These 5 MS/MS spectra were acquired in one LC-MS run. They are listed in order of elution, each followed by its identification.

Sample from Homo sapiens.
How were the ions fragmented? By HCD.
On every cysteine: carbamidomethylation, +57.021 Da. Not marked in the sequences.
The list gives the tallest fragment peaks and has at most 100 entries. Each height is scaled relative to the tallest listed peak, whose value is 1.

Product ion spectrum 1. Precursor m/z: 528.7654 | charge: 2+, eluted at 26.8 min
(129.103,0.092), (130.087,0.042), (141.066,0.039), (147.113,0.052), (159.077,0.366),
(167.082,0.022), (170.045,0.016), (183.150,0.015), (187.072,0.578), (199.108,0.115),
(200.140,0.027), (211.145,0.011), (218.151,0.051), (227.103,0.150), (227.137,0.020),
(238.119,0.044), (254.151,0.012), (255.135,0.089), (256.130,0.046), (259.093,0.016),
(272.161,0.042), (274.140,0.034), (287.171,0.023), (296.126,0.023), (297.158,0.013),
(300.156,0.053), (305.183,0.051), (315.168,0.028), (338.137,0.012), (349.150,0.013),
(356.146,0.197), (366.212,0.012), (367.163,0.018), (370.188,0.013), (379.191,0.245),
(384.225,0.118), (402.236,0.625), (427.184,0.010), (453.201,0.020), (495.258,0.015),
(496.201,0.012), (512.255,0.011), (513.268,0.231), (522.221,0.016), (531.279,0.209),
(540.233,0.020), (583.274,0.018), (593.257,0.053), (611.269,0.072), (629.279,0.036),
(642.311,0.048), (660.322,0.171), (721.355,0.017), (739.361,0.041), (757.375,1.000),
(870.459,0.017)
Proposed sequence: DALPEEPSAK (99%)
Protein: Ubiquitin carboxyl-terminal hydrolase 14 (USP14, P54578)
Peaks accounted for: 129.103 [y1-H2O] | 130.087 [y1-NH3] | 147.113 [y1] | 159.077 [a2] | 183.150 [internal-LP-CO] | 187.072 [b2] | 199.108 [internal-PE-CO] | 200.140 [y2-H2O] | 211.145 [internal-LP] | 218.151 [y2] | 227.103 [internal-PE] | 238.119 [internal-PSA-H2O] | 256.130 [internal-PSA] | 259.093 [internal-EE] | 272.161 [a3] | 287.171 [y3-H2O] | 300.156 [b3] | 305.183 [y3] | 338.137 [internal-PEE-H2O] | 356.146 [internal-PEE] | 370.188 [y7-H2O++] | 379.191 [y7++] | 384.225 [y4-H2O] | 402.236 [y4] | 453.201 [internal-PEEP] | 513.268 [y5-H2O] | 531.279 [y5] | 540.233 [internal-PEEPS] | 611.269 [internal-PEEPSA] | 642.311 [y6-H2O] | 660.322 [y6] | 739.361 [y7-H2O] | 757.375 [y7] | 870.459 [y8]

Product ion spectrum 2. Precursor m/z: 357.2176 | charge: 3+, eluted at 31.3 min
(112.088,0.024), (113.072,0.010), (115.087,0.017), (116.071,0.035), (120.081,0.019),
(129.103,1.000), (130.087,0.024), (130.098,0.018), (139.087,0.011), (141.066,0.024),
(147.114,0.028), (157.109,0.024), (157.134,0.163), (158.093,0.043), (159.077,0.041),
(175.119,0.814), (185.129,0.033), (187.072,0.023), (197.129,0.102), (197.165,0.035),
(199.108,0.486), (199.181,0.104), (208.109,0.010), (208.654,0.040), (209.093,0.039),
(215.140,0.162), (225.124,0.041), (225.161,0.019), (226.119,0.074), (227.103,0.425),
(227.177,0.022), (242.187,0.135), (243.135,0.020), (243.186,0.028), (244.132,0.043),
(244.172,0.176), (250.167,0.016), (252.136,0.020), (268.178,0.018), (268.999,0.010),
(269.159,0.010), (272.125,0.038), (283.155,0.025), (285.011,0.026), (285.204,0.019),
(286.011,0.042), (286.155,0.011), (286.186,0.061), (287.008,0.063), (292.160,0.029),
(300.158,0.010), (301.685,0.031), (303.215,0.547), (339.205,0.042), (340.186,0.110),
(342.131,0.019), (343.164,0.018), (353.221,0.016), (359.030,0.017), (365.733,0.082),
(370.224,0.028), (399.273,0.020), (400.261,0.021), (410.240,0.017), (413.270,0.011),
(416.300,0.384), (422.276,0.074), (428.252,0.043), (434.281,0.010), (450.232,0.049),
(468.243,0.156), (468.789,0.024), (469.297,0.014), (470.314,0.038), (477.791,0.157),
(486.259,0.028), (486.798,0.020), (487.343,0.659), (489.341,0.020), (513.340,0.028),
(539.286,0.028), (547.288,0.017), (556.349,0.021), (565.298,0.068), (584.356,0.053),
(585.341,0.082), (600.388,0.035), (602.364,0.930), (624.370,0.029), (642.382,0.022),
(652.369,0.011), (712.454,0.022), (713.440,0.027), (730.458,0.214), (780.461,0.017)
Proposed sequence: PELKDALKR (99%)
Protein: Ubiquitin carboxyl-terminal hydrolase 14 (USP14, P54578)
Peaks accounted for: 112.088 [imm R-NH3] | 157.109 [y1-H2O] | 157.134 [internal-AL-CO] | 158.093 [y1-NH3] | 159.077 [internal-DA-CO] | 175.119 [y1] | 185.129 [internal-AL] | 187.072 [internal-DA] | 199.108 [a2] | 208.654 [y3++] | 209.093 [b2-H2O] | 215.140 [internal-EL-CO] | 225.124 [internal-EL-H2O] | 227.103 [b2] | 242.187 [internal-LK] | 243.135 [internal-EL] | 244.132 [internal-KD] | 244.172 [y4++] | 283.155 [b5-H2O++] | 285.204 [y2-H2O] | 286.186 [y2-NH3] | 292.160 [b5++] | 300.158 [internal-DAL] | 301.685 [y5++] | 303.215 [y2] | 340.186 [b3] | 365.733 [y6++] | 399.273 [y3-NH3] | 413.270 [y7-H2O++] | 416.300 [y3] | 422.276 [y7++] | 428.252 [internal-LKDA] | 470.314 [y4-NH3] | 477.791 [y8-H2O++] | 486.259 [internal-ELKD] | 486.798 [y8++] | 565.298 [b5-H2O] | 584.356 [y5-H2O] | 585.341 [y5-NH3] | 602.364 [y5] | 712.454 [y6-H2O] | 713.440 [y6-NH3] | 730.458 [y6]

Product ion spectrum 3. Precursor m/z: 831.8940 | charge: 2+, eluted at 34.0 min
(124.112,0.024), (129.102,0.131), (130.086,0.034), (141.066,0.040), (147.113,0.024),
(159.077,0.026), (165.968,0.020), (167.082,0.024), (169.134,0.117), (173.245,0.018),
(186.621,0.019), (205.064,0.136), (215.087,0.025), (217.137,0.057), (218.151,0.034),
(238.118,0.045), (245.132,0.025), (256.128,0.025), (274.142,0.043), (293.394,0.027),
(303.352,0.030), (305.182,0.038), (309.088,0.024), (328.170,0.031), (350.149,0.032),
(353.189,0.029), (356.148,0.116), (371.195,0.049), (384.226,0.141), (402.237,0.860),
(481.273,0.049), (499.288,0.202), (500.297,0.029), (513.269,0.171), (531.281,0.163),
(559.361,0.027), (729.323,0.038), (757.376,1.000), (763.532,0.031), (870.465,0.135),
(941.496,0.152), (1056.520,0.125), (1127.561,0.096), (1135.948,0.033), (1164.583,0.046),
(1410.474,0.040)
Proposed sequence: LMM(ox)GSADALPEEPSAK (95%)
Protein: Ubiquitin carboxyl-terminal hydrolase 14 (USP14, P54578)
Peaks accounted for: 129.102 [y1-H2O] | 130.086 [y1-NH3] | 141.066 [internal-SA-H2O] | 147.113 [y1] | 159.077 [internal-SA] | 205.064 [internal-M(ox)G] | 217.137 [a2] | 218.151 [y2] | 238.118 [internal-PSA-H2O] | 245.132 [b2] | 256.128 [internal-PSA] | 305.182 [y3] | 328.170 [b3-CH4SO] | 356.148 [internal-PEE] | 371.195 [internal-ADAL] | 384.226 [y4-H2O] | 402.237 [y4] | 513.269 [y5-H2O] | 531.281 [y5] | 729.323 [b8-CH4SO] | 757.376 [y7] | 870.465 [y8] | 941.496 [y9] | 1056.520 [y10] | 1127.561 [y11]

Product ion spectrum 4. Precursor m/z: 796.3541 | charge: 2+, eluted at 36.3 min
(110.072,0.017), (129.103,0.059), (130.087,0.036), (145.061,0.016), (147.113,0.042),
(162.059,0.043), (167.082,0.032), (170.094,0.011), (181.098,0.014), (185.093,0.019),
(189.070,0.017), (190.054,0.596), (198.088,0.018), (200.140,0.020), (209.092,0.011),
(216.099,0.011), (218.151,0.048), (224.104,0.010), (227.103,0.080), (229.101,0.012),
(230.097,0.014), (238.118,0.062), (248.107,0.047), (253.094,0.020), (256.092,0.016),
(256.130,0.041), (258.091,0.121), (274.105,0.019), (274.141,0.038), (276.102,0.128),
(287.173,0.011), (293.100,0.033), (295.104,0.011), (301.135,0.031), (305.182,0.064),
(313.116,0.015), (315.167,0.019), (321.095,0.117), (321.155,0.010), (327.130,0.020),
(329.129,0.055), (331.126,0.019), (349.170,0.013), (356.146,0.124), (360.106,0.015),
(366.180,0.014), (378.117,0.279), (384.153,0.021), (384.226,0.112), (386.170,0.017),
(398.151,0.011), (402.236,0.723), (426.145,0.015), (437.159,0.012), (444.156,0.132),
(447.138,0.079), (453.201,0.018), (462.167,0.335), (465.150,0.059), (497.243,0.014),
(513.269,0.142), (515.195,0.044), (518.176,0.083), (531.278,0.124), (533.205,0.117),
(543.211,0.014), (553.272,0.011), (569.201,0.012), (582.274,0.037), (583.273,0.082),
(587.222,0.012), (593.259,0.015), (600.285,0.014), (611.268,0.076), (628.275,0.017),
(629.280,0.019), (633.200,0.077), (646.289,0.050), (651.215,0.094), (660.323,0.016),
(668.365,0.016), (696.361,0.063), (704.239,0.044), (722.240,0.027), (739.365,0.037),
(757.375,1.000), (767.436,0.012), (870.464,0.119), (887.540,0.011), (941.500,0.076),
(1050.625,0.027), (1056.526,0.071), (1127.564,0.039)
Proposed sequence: (ac)-M(ox)MGSADALPEEPSAK (95%)
Protein: Ubiquitin carboxyl-terminal hydrolase 14 (USP14, P54578)
Peaks accounted for: 129.103 [y1-H2O] | 130.087 [y1-NH3] | 145.061 [internal-GS] | 147.113 [y1] | 162.059 [a1] | 167.082 [internal-PS-H2O] | 185.093 [internal-PS] | 189.070 [internal-MG] | 190.054 [b1] | 198.088 [internal-GSA-H2O] | 200.140 [y2-H2O] | 209.092 [internal-PE-H2O] | 216.099 [internal-GSA] | 218.151 [y2] | 227.103 [internal-PE] | 238.118 [internal-PSA-H2O] | 256.092 [internal-SAD-H2O] | 256.130 [internal-PSA] | 258.091 [internal-MGS-H2O] | 274.105 [internal-SAD] | 276.102 [internal-MGS] | 287.173 [y3-H2O] | 293.100 [a2] | 305.182 [y3] | 321.095 [b2] | 331.126 [internal-GSAD] | 356.146 [internal-PEE] | 360.106 [b3-H2O] | 378.117 [b3] | 384.226 [y4-H2O] | 402.236 [y4] | 447.138 [b4-H2O] | 453.201 [internal-PEEP] | 465.150 [b4] | 513.269 [y5-H2O] | 518.176 [b5-H2O] | 531.278 [y5] | 611.268 [internal-PEEPSA] | 633.200 [b6-H2O] | 651.215 [b6] | 660.323 [y6] | 704.239 [b7-H2O] | 739.365 [y7-H2O] | 757.375 [y7] | 870.464 [y8] | 941.500 [y9] | 1056.526 [y10] | 1127.564 [y11]

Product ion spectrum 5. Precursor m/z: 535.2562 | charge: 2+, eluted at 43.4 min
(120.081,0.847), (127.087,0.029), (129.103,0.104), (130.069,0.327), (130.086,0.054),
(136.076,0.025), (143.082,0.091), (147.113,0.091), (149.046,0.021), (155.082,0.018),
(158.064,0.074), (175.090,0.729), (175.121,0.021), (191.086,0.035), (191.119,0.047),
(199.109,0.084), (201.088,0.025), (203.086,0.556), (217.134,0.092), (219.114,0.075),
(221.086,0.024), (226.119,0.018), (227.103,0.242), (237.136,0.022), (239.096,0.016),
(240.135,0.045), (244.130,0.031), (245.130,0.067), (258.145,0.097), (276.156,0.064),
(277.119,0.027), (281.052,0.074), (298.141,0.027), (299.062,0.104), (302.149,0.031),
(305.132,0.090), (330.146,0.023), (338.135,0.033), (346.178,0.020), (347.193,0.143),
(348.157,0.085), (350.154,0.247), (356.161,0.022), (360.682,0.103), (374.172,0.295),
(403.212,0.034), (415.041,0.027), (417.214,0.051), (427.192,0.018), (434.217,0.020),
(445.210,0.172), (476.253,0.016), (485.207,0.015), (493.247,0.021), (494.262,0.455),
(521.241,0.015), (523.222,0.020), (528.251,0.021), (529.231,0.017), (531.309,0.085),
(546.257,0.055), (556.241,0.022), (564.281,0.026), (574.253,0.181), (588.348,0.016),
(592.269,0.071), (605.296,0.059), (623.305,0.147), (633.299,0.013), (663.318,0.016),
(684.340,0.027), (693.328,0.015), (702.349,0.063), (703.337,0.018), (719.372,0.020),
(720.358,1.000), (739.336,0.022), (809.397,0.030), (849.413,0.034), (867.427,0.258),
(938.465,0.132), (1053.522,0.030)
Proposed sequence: MAFPQ(deam)FAEK (99%)
Protein: Ubiquitin carboxyl-terminal hydrolase 14 (USP14, P54578)
Peaks accounted for: 120.081 [imm F] | 129.103 [y1-H2O] | 130.086 [y1-NH3] | 147.113 [y1] | 175.090 [a2] | 191.119 [internal-AF-CO] | 199.109 [internal-PQ(deam)-CO] | 201.088 [internal-AE] | 203.086 [b2] | 217.134 [internal-FP-CO] | 219.114 [internal-AF] | 227.103 [internal-PQ(deam)] | 245.130 [internal-FP] | 258.145 [y2-H2O] | 276.156 [y2] | 277.119 [internal-Q(deam)F] | 347.193 [y3] | 348.157 [internal-Q(deam)FA] | 350.154 [b3] | 360.682 [y6++] | 374.172 [internal-FPQ(deam)] | 434.217 [y7++] | 445.210 [internal-AFPQ(deam)] | 476.253 [y4-H2O] | 494.262 [y4] | 521.241 [internal-FPQ(deam)F] | 574.253 [internal-PQ(deam)FAE] | 605.296 [y5-H2O] | 623.305 [y5] | 702.349 [y6-H2O] | 703.337 [y6-NH3] | 720.358 [y6] | 849.413 [y7-H2O] | 867.427 [y7] | 938.465 [y8]